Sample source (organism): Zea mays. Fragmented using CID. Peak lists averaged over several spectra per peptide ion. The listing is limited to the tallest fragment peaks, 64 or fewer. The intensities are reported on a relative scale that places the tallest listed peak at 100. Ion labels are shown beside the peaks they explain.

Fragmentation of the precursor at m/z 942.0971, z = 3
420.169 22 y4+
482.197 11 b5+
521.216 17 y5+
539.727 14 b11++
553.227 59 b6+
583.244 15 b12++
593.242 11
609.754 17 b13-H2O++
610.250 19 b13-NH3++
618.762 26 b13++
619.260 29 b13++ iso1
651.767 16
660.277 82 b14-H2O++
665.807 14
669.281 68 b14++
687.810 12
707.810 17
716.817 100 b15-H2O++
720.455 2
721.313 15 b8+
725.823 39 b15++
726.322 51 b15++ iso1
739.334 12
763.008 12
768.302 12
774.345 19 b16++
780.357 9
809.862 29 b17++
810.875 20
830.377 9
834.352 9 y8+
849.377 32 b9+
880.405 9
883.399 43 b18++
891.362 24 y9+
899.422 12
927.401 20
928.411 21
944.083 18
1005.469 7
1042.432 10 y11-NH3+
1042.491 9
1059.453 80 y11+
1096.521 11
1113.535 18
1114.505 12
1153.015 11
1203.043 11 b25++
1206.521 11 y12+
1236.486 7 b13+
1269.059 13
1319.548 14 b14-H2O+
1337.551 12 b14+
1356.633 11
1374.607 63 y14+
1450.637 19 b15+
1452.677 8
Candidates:
#1 HASADAPAQDNSATLPAFPAGNQATSAEN | very high
Modified residues: none
Molecular formula: C117H178N36O46
Matched intensity: 75%
Backbone bonds with an ion: 16 of 28
Order taken from the database: H1-D5, P7-A8, D10-N11, P19-A20, N22-A24, S26-N29